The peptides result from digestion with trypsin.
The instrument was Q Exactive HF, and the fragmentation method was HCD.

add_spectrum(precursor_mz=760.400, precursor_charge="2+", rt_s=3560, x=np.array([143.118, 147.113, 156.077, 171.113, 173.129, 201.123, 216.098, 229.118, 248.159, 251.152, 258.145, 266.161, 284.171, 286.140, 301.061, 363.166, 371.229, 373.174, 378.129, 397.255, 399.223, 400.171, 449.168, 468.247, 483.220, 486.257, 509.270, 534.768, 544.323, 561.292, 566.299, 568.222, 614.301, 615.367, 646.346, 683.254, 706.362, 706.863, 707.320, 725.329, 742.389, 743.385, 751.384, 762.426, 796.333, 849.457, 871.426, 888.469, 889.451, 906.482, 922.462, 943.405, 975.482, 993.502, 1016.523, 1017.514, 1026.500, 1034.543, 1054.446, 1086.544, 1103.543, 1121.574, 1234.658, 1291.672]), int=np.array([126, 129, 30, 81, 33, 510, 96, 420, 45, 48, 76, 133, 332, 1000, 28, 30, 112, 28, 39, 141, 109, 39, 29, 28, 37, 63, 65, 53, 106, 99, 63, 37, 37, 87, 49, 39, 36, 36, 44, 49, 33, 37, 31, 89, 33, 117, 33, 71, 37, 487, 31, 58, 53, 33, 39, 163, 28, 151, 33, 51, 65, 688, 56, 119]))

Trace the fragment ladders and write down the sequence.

Taking the precursor at m/z 760.400 with its charge of 2+, we get a neutral mass of 1518.785 Da.

y series, read from the C-terminus, beginning at water plus a proton (19.018):
y1 147.113: +128.095 = K
y2 284.171: +137.058 = H
y3 397.255: +113.084 = L/I
y4 544.323: +147.068 = F
y5 615.367: +71.044 = A
y6 762.426: +147.059 = F
y7 849.457: +87.031 = S
y8 906.482: +57.025 = G
y9 1034.543: +128.061 = Q
y10 1121.574: +87.031 = S
y11 1234.658: +113.084 = L/I
y12 1291.672: +57.014 = G
Remaining mass between the last y ion and MH+: 228.12 = a mass that would fit D + L/I, or E + V

Stepping through the b ions from the N-terminus, beginning from a proton (1.007):
b2 229.118: +228.111 = a mass that would fit D + L/I, or E + V, or M + P
b3 286.140: +57.022 = G
b4 399.223: +113.083 = L/I
b5 486.257: +87.034 = S

What the steps support is <gap 228.111>GLSQGSFAFLHK; they leave the rest open. Read L as L or I.

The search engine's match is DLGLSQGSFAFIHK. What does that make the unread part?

228.111: DL, 228.111 by calculation
Total: 1518.783 Da calculated, 1518.785 Da from the precursor.

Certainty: high, 99%
Ions assigned: 143.118 int LG-CO, 147.113 y1, 171.113 int LG, 201.123 a2, 216.098 int SQ, 229.118 b2, 251.152 int IH, 258.145 a3, 266.161 y2-H2O, 284.171 y2, 286.140 b3, 363.166 int GSFA, 371.229 a4, 397.255 y3, 399.223 b4, 468.247 b5-H2O, 486.257 b5, 544.323 y4, 561.292 y10^2, 615.367 y5, 646.346 y12^2, 751.384 prec-H2O^2, 762.426 y6, 849.457 y7, 888.469 y8-H2O, 889.451 y8-NH3, 906.482 y8, 1016.523 y9-H2O, 1017.514 y9-NH3, 1034.543 y9, 1121.574 y10, 1234.658 y11, 1291.672 y12